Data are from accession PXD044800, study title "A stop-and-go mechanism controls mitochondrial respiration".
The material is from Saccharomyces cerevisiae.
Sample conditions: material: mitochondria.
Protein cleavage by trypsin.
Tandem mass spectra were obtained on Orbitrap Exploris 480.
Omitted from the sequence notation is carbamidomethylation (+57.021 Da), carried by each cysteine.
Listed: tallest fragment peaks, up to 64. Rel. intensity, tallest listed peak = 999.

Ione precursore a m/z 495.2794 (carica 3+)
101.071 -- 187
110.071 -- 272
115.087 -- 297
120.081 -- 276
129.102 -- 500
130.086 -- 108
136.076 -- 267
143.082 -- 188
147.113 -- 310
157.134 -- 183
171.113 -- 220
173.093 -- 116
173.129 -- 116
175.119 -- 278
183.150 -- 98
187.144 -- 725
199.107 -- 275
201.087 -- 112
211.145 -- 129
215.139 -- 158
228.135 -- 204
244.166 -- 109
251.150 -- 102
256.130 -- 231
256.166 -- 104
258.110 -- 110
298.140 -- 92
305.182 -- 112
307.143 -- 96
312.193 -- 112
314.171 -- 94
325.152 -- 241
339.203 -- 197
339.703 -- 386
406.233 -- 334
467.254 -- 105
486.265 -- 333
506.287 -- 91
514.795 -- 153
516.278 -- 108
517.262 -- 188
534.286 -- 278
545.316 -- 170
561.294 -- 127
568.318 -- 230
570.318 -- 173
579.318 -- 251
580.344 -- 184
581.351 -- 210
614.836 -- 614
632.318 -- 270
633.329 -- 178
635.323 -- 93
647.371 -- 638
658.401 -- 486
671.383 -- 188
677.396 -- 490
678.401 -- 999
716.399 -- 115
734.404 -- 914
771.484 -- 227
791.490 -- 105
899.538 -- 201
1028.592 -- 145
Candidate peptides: {"AAIAEEQILNKQR": "near certain"}
PTMs: none | Chemical formula: C63H110N20O21 | Calculated mass: 1482.8154 Da | Error: +0.6 ppm | Source protein: Succinate dehydrogenase [ubiquinone] cytochrome b subunit, mitochondrial (SDH3, P33421) | Organism: Saccharomyces cerevisiae
Matched peaks:
* 101.071 = Imm-Q
* 115.087 = a(2)
* 143.082 = b(2)
* 175.119 = y(1)
* 256.166 = b(3)
* 314.171 = internal-IAE
* 506.287 = y(8)-NH3++
* 514.795 = y(8)++
* 545.316 = y(4)
* 570.318 = y(9)-H2O++
* 579.318 = y(9)++
* 614.836 = y(10)++
* 658.401 = y(5)
* 671.383 = y(11)++
* 771.484 = y(6)
* 899.538 = y(7)
* 1028.592 = y(8)